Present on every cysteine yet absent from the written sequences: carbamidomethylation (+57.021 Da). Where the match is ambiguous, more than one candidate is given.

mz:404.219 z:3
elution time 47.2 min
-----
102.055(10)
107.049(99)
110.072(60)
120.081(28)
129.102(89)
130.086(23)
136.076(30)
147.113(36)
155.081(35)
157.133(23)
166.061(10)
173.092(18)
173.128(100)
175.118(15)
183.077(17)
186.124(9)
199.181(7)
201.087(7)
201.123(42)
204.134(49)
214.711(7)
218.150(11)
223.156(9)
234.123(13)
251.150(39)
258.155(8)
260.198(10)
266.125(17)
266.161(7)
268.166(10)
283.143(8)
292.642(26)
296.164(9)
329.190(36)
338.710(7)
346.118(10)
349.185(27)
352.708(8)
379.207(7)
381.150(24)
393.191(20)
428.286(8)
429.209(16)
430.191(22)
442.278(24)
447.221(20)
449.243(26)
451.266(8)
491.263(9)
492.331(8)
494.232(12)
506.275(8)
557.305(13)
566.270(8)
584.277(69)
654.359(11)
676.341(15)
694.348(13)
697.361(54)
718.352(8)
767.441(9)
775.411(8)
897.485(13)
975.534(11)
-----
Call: EAISIIHQDGK, probability 0.99
Chemical formula: C52H87N15O18 | Calculated monoisotopic mass: 1209.6354 Da | Share of listed intensity explained: 46% | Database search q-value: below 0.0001 | Protein: Fumarate reductase flavoprotein subunit (frdA, A0AAI8MPC7) | Residues: 180-190 | Protein's organism: Helicobacter cinaedi | Observed mass: 1209.635 Da | Residues whose order the peaks leave open: E1-A2, S4-I5, Q8-D9
Ions assigned:
m/z 102.055: a1
m/z 110.072: imm(H)
m/z 129.102: y1-H2O
m/z 130.086: y1-NH3
m/z 147.113: y1
m/z 173.092: a2
m/z 183.077: b2-H2O
m/z 186.124: y2-H2O
m/z 201.087: b2
m/z 204.134: y2
m/z 292.642: y5 2+
m/z 349.185: y6 2+
m/z 379.207: int. IHQ
m/z 381.150: int. HQD
m/z 429.209: y4-H2O
m/z 430.191: y4-NH3
m/z 447.221: y4
m/z 449.243: y8 2+
m/z 451.266: int. SIIH
m/z 494.232: int. IHQD
m/z 566.270: y5-H2O
m/z 584.277: y5
m/z 697.361: y6
m/z 897.485: y8
Further peaks fit a co-eluting peptide: LHKLPDIAM[+15.9949]R, 3+, precursor 403.90. Ions: y1 175.118, b2 251.150, y3 393.191, b4 492.331, y4 506.275, y6 718.352

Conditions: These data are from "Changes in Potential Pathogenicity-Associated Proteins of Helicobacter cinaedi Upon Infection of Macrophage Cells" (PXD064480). Derived from Helicobacter cinaedi CCUG 18818 = ATCC BAA-847. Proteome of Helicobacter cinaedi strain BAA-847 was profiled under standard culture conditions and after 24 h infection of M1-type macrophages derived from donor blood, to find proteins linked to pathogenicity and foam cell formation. The sample: strain: ATCC BAA-847. Digested with trypsin. Spectra from Q Exactive HF.